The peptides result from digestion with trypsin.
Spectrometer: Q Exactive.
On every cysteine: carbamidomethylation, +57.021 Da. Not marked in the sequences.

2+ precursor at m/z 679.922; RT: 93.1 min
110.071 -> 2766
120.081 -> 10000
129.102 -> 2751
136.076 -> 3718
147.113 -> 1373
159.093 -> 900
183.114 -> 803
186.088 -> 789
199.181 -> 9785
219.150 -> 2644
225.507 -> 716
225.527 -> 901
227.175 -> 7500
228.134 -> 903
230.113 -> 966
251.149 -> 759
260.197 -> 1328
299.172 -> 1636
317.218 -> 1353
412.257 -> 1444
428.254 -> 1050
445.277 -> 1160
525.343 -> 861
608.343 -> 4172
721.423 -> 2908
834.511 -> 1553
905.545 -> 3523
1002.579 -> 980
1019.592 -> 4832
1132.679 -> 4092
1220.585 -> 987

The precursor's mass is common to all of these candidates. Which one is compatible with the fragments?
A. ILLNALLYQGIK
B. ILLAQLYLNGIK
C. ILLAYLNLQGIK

Answer: A
The b and y ion matches total 12 for A, 6 for B and 7 for C.

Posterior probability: 99%
Fragment annotation: [(129.102, "y1-H2O+"), (136.076, "immonium Y"), (147.113, "y1+"), (186.088, "int NA"), (199.181, "a2+"), (227.175, "b2+"), (228.134, "int LN"), (260.197, "y2+"), (299.172, "int LNA"), (317.218, "y3+"), (412.257, "int LLNA"), (428.254, "y4-NH3+"), (445.277, "y4+"), (525.343, "b5+"), (608.343, "y5+"), (721.423, "y6+"), (834.511, "y7+"), (905.545, "y8+"), (1019.592, "y9+"), (1132.679, "y10+")]